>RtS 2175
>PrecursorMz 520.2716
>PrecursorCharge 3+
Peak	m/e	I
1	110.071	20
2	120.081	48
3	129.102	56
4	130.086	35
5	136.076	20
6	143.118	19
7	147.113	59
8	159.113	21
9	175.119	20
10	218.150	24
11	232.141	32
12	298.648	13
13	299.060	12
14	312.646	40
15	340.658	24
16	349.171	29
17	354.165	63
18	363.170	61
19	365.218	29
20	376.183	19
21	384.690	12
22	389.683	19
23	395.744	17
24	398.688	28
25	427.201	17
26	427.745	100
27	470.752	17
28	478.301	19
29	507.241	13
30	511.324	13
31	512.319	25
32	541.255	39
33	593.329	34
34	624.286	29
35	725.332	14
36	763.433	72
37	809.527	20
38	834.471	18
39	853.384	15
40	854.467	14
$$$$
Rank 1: HRESNTAGIDIFAK
Conf.: 0.99
Chemical formula: C67H107N21O22
Precursor mass error: +1.9 ppm
Bonds covered: 9 of 13
From protein: Chloride intracellular channel protein (CLIC5, F1MIH4)
Residues: 293-306
Precursor neutral mass: 1557.793 Da
Residues the ladder does not order: H1-N5
Fragment ions:
ion	m/z
y1	147.113
y2	218.150
y3	365.218
y4	478.301
y5	593.329
y7	763.433
y8	834.471
b5	624.286
b5^2	312.646
b6	725.332
b6^2	363.170
b7^2	398.688
b8	853.384
b8^2	427.201
b10^2	541.255
y1-18	129.102
y1-17	130.086
b6-18^2	354.165
b7-18^2	389.683
int. DIF	376.183
imm(H)	110.071
imm(F)	120.081

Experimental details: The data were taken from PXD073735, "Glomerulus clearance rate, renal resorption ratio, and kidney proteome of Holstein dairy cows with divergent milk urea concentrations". Origin (species): Bos taurus. Digestion of the proteins employed trypsin. Data acquired on Q Exactive HF.